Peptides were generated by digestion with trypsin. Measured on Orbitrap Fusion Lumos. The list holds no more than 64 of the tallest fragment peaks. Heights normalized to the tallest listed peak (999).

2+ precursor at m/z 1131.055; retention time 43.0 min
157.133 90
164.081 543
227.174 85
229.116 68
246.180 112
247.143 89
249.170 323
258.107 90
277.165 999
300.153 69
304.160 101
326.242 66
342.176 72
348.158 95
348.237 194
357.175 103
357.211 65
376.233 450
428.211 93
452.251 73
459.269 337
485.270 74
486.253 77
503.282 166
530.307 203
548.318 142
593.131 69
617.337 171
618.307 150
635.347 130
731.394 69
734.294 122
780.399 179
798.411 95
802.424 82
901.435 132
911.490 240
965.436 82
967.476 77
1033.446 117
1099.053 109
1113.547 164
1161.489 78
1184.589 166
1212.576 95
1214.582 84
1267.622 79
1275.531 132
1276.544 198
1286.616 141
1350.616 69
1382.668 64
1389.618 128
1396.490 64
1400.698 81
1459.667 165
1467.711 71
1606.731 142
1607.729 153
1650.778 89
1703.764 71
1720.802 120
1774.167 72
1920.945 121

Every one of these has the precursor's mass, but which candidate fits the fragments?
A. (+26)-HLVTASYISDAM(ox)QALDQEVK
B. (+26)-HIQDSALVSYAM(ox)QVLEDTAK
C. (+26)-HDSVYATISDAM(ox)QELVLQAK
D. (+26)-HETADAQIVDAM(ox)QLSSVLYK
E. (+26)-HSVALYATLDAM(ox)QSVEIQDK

It is A, (+26)-HLVTASYISDAM(ox)QALDQEVK.

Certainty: 0.90
Interpreted peaks:
b1	164.08
int LD	229.12
y2	246.18
a2	249.17
int QE	258.11
b2	277.17
int ALD	300.15
a3	348.24
int LDQ	357.18
y3-H2O	357.21
b3	376.23
int QALD	428.21
b4-H2O	459.27
y4-H2O	485.27
y4-NH3	486.25
y4	503.28
b5-H2O	530.31
b5	548.32
b6-H2O	617.34
y5	618.31
b6	635.35
y6	731.39
b7-H2O	780.40
b7	798.41
y7	802.42
b8	911.49
parent-CH4SO²⁺	1099.05
b10	1113.55
b11	1184.59
b12-CH4SO	1267.62
y12-CH4SO	1286.62
y12	1350.62
b13	1459.67
y18-CH4SO	1920.95